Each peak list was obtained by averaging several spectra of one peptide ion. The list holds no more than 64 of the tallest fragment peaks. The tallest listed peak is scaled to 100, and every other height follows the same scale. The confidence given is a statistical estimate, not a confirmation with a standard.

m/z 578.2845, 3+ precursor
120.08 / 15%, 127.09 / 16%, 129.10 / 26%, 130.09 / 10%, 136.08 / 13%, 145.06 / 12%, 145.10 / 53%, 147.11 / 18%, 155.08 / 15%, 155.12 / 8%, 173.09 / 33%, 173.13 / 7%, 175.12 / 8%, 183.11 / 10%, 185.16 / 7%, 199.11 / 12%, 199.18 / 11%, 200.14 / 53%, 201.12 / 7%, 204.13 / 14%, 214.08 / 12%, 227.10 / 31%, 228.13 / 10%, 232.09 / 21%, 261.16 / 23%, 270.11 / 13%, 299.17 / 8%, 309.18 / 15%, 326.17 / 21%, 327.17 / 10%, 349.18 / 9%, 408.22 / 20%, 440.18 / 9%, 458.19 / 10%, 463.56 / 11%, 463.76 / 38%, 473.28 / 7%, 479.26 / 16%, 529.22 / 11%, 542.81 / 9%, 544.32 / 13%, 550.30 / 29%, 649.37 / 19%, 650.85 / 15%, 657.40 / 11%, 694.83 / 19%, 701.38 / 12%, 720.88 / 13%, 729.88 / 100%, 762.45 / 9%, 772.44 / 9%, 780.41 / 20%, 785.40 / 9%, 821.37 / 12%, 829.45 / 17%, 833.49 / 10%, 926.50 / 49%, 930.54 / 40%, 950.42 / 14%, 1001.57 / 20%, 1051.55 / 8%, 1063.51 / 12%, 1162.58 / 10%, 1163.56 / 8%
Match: SGSLPEVIETSHDYAK
Reliability: 90%
Molecular formula: C75H117N19O28 | Protein match: Putative ABC transporter periplasmic-binding protein YcjN (ycjN, P76042) | Residues: 82-97 | Taxon: Escherichia coli | Residues the ladder does not order: S1-G2, P5-E6, T10-A15
Peak annotations: y1-H2O 129.10 | y1-NH3 130.09 | Y immonium 136.08 | b2 145.06 | y1 147.11 | y2-H2O 200.14 | y2-NH3 201.12 | b3-H2O 214.08 | b3 232.09 | b4-H2O 327.17 | y12(2+) 694.83 | y7 821.37 | y8 950.42 | y9 1063.51 | y10 1162.58

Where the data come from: The sample is from Escherichia coli. The peptide ions were fragmented by HCD.